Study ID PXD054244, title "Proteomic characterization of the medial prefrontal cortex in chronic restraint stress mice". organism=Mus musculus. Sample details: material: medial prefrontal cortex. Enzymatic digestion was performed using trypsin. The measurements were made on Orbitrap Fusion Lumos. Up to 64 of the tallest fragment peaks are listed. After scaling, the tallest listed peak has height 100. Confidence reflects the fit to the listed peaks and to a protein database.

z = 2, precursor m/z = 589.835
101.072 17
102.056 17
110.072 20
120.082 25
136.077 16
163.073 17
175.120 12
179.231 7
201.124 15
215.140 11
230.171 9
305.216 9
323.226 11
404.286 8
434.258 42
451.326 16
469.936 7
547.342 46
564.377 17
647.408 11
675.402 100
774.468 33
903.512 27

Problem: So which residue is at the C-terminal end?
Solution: Glycine (G)

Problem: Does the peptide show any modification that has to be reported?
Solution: Yes, namely a TMTpro tag on the N-terminus.

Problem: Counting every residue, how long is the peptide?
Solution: 8 residues in total.

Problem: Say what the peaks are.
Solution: y2 at 163.073, b1 at 434.258, b2 at 547.342, b3 at 675.402, b4 at 774.468, b5 at 903.512, a3 at 647.408, internal-LS at 201.124, immonium Q at 101.072, immonium E at 102.056, tag ion at 305.216

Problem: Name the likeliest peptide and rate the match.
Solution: [+304.2071]-ELQVELSG (prob. 98%)

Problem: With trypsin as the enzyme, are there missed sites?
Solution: No site was missed.

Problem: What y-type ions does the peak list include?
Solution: y2.